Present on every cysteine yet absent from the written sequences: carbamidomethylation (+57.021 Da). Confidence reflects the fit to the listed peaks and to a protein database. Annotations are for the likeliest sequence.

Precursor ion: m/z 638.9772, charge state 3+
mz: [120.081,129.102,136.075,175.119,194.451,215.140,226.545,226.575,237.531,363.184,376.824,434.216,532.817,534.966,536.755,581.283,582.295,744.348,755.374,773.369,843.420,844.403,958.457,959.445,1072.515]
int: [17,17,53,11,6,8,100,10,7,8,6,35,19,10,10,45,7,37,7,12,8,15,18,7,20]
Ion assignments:
175.119,y1
363.184,y3
434.216,y4
581.283,y5
744.348,y6
843.420,y7
958.457,y8
773.369,b7
844.403,b8
1072.515,b10
536.755,b10(2+)
120.081,imm F
136.075,imm Y
Best match: YTGHNLSALDVYFAMGR (99%)
Mods: none | Molecular formula: C86H127N23O25S | Theoretical neutral mass: 1913.9094 Da | Explained intensity: 58% | Cleavages seen: 9 of 16 | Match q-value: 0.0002 | Observed mass: 1913.910 Da

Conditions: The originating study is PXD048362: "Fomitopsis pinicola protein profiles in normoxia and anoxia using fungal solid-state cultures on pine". Sample origin: Fomitopsis pinicola. Digestion enzyme: trypsin. Note that the instrument was Orbitrap Exploris 480.